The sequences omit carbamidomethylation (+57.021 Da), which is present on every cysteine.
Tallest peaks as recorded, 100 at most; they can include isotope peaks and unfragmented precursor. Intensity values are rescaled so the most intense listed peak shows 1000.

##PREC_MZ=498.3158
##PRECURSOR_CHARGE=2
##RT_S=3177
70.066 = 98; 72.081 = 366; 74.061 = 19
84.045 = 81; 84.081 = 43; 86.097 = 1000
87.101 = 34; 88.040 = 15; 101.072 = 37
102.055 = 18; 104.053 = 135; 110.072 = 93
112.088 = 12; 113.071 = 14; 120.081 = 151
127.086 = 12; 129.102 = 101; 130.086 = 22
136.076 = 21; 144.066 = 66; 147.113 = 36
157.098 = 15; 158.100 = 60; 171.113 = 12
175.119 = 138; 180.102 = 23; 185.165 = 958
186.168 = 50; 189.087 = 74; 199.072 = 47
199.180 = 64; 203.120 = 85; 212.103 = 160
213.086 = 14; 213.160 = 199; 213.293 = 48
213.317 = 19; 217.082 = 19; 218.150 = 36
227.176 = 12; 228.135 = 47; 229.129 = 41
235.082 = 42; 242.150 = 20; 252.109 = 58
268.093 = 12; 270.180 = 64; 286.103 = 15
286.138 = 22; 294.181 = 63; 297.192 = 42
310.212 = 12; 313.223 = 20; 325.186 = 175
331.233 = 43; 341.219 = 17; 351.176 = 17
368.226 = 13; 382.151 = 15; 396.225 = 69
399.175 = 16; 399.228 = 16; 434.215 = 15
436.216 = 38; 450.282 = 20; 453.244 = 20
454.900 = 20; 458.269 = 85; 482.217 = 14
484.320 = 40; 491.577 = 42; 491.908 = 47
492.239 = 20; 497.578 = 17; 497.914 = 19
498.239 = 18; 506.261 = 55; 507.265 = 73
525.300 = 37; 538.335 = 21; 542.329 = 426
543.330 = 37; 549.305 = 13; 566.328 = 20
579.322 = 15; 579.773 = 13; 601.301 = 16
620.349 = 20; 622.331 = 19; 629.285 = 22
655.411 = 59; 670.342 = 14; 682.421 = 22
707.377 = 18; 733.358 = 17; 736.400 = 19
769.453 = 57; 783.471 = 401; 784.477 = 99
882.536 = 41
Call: LVGALPNIAK
Confidence: very high
Formula: C46H82N12O12
Precursor mass error: -0.5 ppm
Backbone bonds with an ion: 8 of 9
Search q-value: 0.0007
Residues whose order the peaks leave open: P6-N7
Peak annotations:
86.097 imm L/I
185.165 a2
542.329 y5
783.471 y8
72.081 imm V
213.160 b2
325.186 LPN internal
212.103 PN internal
129.102 y1-18
784.477 y8 isotope
70.066 imm P
396.225 ALPN internal
270.180 b3
655.411 y6
186.168 a2 isotope
228.135 NI internal
331.233 y3
84.081 imm K-17
882.536 y9
525.300 y5-17
543.330 y5 isotope
218.150 y2
147.113 y1
87.101 imm L/I isotope
130.086 y1-17
313.223 y3-18
242.150 GAL internal
341.219 b4
157.098 VG internal

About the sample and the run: The sample was obtained from Dreissena polymorpha. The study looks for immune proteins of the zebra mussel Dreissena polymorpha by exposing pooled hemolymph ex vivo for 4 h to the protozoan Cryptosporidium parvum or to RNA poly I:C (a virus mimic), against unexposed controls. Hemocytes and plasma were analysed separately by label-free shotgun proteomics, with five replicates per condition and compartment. Peptides were generated by digestion with trypsin. Instrument for these spectra: Q Exactive HF.